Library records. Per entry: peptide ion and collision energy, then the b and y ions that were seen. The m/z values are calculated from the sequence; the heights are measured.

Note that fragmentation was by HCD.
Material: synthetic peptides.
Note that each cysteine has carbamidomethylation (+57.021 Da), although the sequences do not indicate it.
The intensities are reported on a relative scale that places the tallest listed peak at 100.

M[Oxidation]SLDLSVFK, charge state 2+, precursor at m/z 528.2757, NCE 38
147.11	43	y1
235.07	26	b2
294.18	100	y2
348.16	12	b3
393.25	20	y3
463.19	8	b4
480.28	41	y4
593.37	34	y5
708.39	53	y6
821.48	15	y7
908.51	9	y8

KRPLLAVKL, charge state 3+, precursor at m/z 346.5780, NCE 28
132.10	35	y1
215.65	4	y4²⁺
248.17	8	b4²⁺
260.20	100	y2
272.20	4	y5²⁺
285.20	6	b2
304.72	6	b5²⁺
340.23	6	b6²⁺
359.27	27	y3
377.27	4	y7²⁺
389.77	4	b7²⁺
430.30	75	y4
455.32	12	y8²⁺
495.34	29	b4
543.39	19	y5
608.42	10	b5
656.47	2	y6
679.46	40	b6
778.53	23	b7

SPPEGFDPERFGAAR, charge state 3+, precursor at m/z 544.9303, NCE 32
175.12	3	y1
185.09	10	b2
339.20	1	y6²⁺
452.24	55	y8²⁺
509.76	1	y9²⁺
521.28	1	y5
583.29	1	y10²⁺
611.80	19	y11²⁺
676.32	13	y12²⁺
724.85	100	y13²⁺
903.48	3	y8

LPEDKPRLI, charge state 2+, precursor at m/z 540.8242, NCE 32
211.14	4	b2
340.19	5	b3
371.23	1	y6²⁺
418.73	2	b7²⁺
435.76	3	y7²⁺
455.21	3	b4
475.28	3	b8²⁺
484.28	100	y8²⁺
498.34	14	y4
583.31	1	b5
626.43	10	y5
741.46	14	y6
870.50	19	y7
967.56	9	y8

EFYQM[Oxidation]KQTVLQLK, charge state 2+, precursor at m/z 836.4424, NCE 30
147.11	50	y1
260.20	100	y2
277.12	69	b2
388.26	58	y3
440.18	17	b3
486.22	5	b7²⁺
501.34	79	y4
536.74	7	b8²⁺
552.83	16	y9²⁺
586.28	11	b9²⁺
600.41	28	y5
616.86	14	y10²⁺
642.82	6	b10²⁺
698.39	97	y11²⁺
701.46	50	y6
706.85	6	b11²⁺
715.28	16	b5
763.39	11	b12²⁺
771.92	30	y12²⁺
829.51	60	y7
843.37	6	b6
957.61	62	y8
971.43	13	b7
1072.48	17	b8
1104.64	42	y9
1171.55	23	b9
1232.70	25	y10
1284.63	18	b10
1395.77	13	y11
1412.69	6	b11

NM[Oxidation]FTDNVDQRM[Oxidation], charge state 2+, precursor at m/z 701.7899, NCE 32
262.09	100	b2
322.15	10	y2
409.15	13	b3
450.21	58	y3
510.20	6	b4
565.24	47	y4
664.31	18	y5
778.35	28	y6
893.38	42	y7
994.43	52	y8
1141.49	44	y9

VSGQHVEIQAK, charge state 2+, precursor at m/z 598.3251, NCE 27
147.11	25	y1
218.15	25	y2
412.73	25	y7²⁺
459.29	12	y4
505.27	62	y9²⁺
509.25	25	b5
548.79	100	y10²⁺
588.34	38	y5
608.32	25	b6
687.40	38	y6
737.36	12	b7
824.46	38	y7
850.44	12	b8
978.50	12	b9
1049.54	12	b10

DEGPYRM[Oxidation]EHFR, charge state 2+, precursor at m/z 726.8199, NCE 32
175.12	60	y1
245.08	9	b2
302.10	4	b3
322.19	11	y2
459.25	40	y3
566.23	4	b9²⁺
588.29	9	y4
604.79	77	y9²⁺
639.76	6	b10²⁺
669.31	100	y10²⁺
718.32	62	b6
735.32	2	y5
994.39	11	b8
1131.45	4	b9
1278.52	6	b10

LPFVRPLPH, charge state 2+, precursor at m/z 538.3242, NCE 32
156.08	9	y1
211.14	6	b2
253.13	21	y2
307.19	2	b5²⁺
355.72	8	b6²⁺
358.21	2	b3
412.26	3	b7²⁺
433.26	6	y7²⁺
460.79	1	b8²⁺
463.27	3	y4
481.78	100	y8²⁺
613.38	6	b5
619.37	4	y5
710.43	22	b6
718.44	14	y6
823.52	20	b7
865.50	34	y7
962.56	21	y8

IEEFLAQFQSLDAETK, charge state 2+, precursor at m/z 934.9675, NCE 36
147.11	9	y1
243.13	100	b2
248.16	38	y2
372.18	73	b3
377.20	10	y3
448.24	44	y4
519.24	21	b4
563.27	34	y5
632.33	3	b5
676.35	18	y6
763.38	35	y7
891.44	14	y8
1038.51	27	y9
1166.57	11	y10
1237.61	26	y11
1350.69	7	y12
1497.76	2	y13

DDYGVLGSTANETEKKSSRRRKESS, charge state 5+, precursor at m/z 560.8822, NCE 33
106.05	17	y1
193.08	3	y2
231.06	16	b2
394.12	6	b3
451.15	29	b4
526.96	5	y13³⁺
550.21	21	b5
569.97	4	y14³⁺
607.99	23	y15³⁺
631.67	38	y16³⁺
663.30	4	b6
665.35	36	y17³⁺
674.89	3	y11²⁺
694.36	31	y18³⁺
713.37	100	y19³⁺
732.36	4	b20³⁺
751.06	29	y20³⁺
789.94	7	y13²⁺
803.09	4	y22³⁺
854.46	6	y14²⁺
911.48	9	y15²⁺
947.00	6	y16²⁺
997.52	4	y17²⁺

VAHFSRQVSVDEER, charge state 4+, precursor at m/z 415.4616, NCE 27
171.11	3	b2
175.12	16	y1
274.62	8	y4²⁺
276.15	2	b7³⁺
304.16	42	y2
308.17	15	b3
309.17	5	b8³⁺
324.15	2	y5²⁺
338.18	11	b9³⁺
349.69	2	b6²⁺
413.72	44	b7²⁺
433.20	54	y3
455.24	4	b4
463.25	50	b8²⁺
496.91	3	y12³⁺
506.77	100	b9²⁺
520.59	6	y13³⁺
548.23	100	y4
556.30	5	b10²⁺
602.80	2	y10²⁺
613.82	10	b11²⁺
647.30	14	y5
676.33	5	y11²⁺
698.37	2	b6
734.33	2	y6
826.43	5	b7
925.50	2	b8
1012.53	3	b9